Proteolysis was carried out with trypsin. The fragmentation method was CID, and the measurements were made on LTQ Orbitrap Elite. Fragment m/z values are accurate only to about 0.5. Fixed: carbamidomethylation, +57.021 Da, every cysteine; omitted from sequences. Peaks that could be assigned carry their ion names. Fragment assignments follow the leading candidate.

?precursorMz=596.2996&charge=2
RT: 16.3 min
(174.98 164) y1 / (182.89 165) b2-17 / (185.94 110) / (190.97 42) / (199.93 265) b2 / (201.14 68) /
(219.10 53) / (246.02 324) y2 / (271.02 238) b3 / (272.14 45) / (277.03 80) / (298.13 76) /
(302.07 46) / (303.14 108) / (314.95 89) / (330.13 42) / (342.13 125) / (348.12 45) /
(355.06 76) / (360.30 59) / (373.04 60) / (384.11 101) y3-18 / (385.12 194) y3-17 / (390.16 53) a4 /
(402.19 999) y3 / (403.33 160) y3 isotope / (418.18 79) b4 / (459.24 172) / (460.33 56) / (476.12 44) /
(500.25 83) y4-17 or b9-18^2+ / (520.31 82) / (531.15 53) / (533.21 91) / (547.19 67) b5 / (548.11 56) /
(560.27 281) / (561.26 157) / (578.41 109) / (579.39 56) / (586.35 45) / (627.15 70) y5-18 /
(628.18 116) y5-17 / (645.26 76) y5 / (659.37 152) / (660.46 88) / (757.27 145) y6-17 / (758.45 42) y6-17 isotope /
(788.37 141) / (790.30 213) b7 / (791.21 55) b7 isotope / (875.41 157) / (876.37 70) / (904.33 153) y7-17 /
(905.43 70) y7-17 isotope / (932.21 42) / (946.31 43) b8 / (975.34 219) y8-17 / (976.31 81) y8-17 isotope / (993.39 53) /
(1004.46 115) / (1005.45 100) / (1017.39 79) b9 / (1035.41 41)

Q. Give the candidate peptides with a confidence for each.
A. AQAFEQDRAR - very high

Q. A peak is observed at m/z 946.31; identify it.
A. m/z 946.31 is due to b8, that is, the first 8 residues (AQAFEQDR), charge 1+.

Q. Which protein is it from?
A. Chaperone protein Skp (skp, P0AEU9), residues 98 to 107.

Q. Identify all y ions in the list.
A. y1, y2, y3 and y5.